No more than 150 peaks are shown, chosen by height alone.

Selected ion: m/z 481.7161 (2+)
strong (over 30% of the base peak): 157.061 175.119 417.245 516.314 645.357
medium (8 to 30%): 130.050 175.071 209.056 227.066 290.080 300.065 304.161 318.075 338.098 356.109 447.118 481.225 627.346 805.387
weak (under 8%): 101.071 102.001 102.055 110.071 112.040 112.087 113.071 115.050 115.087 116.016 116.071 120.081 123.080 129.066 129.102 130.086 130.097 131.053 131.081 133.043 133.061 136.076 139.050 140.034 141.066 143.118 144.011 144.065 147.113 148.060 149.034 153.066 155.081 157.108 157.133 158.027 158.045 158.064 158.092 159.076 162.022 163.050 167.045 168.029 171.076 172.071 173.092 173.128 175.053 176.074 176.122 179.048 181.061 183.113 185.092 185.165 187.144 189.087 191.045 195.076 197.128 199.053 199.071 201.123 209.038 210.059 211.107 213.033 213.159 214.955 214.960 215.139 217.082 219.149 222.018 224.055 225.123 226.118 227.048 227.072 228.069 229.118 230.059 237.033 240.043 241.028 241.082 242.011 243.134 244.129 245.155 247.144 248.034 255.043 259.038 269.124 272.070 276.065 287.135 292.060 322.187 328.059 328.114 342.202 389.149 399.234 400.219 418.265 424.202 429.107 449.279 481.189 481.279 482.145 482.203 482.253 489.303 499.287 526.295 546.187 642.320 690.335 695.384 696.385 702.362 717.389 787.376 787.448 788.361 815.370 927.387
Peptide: (ac)-DC(cam)EVIER (90%)
Modifications: acetylation on the N-terminus and carbamidomethylation on C2
Molecular formula: C38H63N11O16S
Cleavages seen: 6 of 6
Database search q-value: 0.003
Source protein: Dynamin-1-like protein (DNM1L, O00429)
Precursor neutral mass: 961.418 Da
Labelled peaks: 175.119 (y1); 304.161 (y2); 417.245 (y3); 516.314 (y4); 645.357 (y5); 805.387 (y6); 158.045 (b1); 318.075 (b2); 447.118 (b3); 546.187 (b4); 157.108 (y1-18); 158.092 (y1-17); 287.135 (y2-17); 399.234 (y3-18); 400.219 (y3-17); 499.287 (y4-17); 627.346 (y5-18); 787.376 (y6-18); 788.361 (y6-17); 300.065 (b2-18); 429.107 (b3-18); 130.050 (a1); 290.080 (a2); 185.165 (int VI-28); 201.123 (int EV-28); 211.107 (int EV-18); 213.159 (int VI); 215.139 (int IE-28); 225.123 (int IE-18); 229.118 (int EV); 243.134 (int IE); 342.202 (int EVI); 389.149 (int C(cam)EV); 102.055 (imm. E); 112.087 (imm. R-17); 133.043 (imm. C(cam)); 131.053 (a1 13C); 176.122 (y1 13C)

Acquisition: The biological source of the sample is Homo sapiens. Sample conditions: strain: U2OS; material: cell lysate pull-down (bound fraction); extract: nanotrap immunoprecipitation. The protein sample was treated with trypsin for digestion. Instrument: Q Exactive HF. The software merged each recognised isotope cluster into one peak at charge 1.